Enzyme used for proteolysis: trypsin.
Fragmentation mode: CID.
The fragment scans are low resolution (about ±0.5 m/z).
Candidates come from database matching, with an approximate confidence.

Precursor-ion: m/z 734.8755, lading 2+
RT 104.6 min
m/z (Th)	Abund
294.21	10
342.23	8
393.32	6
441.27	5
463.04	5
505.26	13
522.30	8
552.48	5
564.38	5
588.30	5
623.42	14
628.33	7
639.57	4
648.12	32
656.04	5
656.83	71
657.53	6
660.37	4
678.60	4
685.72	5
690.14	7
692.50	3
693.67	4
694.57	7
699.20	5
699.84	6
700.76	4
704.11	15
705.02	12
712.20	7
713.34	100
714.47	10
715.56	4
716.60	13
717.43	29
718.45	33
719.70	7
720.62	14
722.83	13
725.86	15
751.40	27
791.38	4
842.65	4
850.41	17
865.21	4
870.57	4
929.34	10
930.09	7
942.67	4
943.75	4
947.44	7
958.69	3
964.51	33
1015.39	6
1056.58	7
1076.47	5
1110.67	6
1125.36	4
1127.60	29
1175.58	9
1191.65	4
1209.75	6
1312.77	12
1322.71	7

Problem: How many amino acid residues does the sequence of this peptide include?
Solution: Its length is 12 residues.

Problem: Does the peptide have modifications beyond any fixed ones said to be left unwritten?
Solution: Yes. Mods: carbamylation on the N-terminus.

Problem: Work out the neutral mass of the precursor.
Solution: Using (m/z − 1.00728) × 2, the mass is 1467.736 Da.

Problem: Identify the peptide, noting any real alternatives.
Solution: [Carbamyl]-IGQYNVQTEVFK [85%]

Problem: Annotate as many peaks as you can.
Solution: y11++ 656.83; b6+ 718.45; y8+ 964.51; y11-H2O++ 648.12; y9+ 1127.60; y6+ 751.40; y7+ 850.41; precursor-H2O++ 725.86; y5+ 623.42; b4+ 505.26; y11+ 1312.77; y2+ 294.21; b8-H2O+ 929.34; b10+ 1175.58; y4+ 522.30; b3+ 342.23; b11+ 1322.71; b8+ 947.44; y10++ 628.33; y3+ 393.32; y9-NH3+ 1110.67; b9+ 1076.47; y9++ 564.38

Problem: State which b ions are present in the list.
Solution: b3, b4, b6, b8, b9, b10 and b11.

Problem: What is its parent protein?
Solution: Aspartokinase 1 (dapG, Q04795), residues 280 to 291 (shared; other genes: 1).

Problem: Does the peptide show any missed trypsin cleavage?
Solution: No site was missed.

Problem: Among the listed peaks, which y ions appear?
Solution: y2, y3, y4, y5, y6, y7, y8, y9, y10 and y11.